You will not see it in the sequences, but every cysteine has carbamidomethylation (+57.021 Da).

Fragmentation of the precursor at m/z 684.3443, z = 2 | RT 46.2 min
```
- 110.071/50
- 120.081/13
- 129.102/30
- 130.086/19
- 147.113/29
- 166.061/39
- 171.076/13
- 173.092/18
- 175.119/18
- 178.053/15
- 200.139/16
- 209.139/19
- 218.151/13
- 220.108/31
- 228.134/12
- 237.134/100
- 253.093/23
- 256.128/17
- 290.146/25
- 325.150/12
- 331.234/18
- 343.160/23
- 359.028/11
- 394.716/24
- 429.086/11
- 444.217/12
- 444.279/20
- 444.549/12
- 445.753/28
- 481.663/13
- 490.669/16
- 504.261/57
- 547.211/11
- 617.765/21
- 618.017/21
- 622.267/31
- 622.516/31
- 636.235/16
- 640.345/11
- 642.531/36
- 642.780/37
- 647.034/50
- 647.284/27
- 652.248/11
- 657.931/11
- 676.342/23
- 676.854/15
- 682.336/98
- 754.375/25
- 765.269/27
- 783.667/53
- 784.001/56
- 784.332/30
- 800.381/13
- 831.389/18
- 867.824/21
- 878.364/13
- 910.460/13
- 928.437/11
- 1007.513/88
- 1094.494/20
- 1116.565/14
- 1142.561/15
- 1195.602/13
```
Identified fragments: y1 175.119, y6 754.375, y8 910.460, y9 1007.513, y9 2+ 504.261, y11 1195.602, b2 173.092, b3-H2O 256.128, b4-H2O 343.160
Putative peptide: ATTSPGVYELSSR
Conf.: 80%
Runners-up: another sequence or form, 20%

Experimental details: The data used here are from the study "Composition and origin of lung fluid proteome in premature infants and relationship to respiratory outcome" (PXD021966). The sample originates from Homo sapiens. The sample: material: tracheal aspirate; clinical group: intubated premature infant with lung injury. Digest: trypsin. Acquisition details: instrument Q Exactive, fragmentation HCD.